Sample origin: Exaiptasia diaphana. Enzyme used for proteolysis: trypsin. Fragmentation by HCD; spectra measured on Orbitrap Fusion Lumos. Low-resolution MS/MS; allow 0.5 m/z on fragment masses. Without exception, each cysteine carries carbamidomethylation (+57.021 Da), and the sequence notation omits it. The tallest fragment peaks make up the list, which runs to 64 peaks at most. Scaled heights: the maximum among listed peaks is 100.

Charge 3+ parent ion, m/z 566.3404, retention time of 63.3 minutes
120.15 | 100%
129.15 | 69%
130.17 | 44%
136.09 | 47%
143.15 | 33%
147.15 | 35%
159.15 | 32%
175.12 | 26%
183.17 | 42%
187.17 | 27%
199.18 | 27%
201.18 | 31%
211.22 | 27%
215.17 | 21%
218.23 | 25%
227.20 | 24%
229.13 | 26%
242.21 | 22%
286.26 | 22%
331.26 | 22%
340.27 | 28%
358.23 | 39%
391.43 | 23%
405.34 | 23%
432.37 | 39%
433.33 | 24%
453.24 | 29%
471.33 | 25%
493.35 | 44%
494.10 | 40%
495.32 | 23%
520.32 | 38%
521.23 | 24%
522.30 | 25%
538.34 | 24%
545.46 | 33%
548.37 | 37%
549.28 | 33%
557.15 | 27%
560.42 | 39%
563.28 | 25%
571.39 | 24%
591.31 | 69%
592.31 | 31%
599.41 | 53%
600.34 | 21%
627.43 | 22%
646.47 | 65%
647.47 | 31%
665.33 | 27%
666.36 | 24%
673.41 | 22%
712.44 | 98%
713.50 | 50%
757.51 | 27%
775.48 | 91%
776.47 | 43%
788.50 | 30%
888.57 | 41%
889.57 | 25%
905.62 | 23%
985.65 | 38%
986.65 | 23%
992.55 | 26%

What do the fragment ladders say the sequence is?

The precursor at m/z 566.3404, charge 3+, has a neutral mass of 1695.999 Da.

y ladder from the C-terminus, baseline water + proton = 19.018:
y1 147.15: +128.13 = K/Q
y2 218.23: +71.08 = A
y3 331.26: +113.03 = L/I
y4 432.37: +101.11 = T
y5 545.46: +113.09 = L/I
y6 646.47: +101.01 = T
y7 775.48: +129.01 = E
y8 888.57: +113.09 = L/I
y9 985.65: +97.08 = P
How far from the last y ion to MH+? 711.36 = a gap that this step does not resolve

Beginning at a proton (1.007), read the b ions from the N-terminus:
b2 242.21: +241.20 = a gap, perhaps K/Q + L/I
b(n) 599.41: +357.20 = a gap that this step does not resolve
b(n) 712.44: +113.03 = L/I

The steps fix {241.20}{357.20}LPLETLTLA(K/Q), where a mass stands for residues that they leave open. L = Leu or Ile.

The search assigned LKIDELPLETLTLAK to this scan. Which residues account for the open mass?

The gap of 241.20 is LK, calculated 241.179.
The gap of 357.20 is IDE, calculated 357.154.
Calculated mass 1696.002 Da; observed 1695.999 Da.

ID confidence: 99%
Fragment matches:
147.15 y1
218.23 y2
331.26 y3
432.37 y4
545.46 y5
646.47 y6
775.48 y7
888.57 y8
985.65 y9
493.35 y9²⁺
242.21 b2
599.41 b5
712.44 b6
405.34 b7²⁺
129.15 y1-H2O
757.51 y7-H2O
905.62 b8-NH3
571.39 a5
560.42 parent-H2O³⁺
600.34 b5 13C
647.47 y6 13C
713.50 b6 13C
776.47 y7 13C
889.57 y8 13C
986.65 y9 13C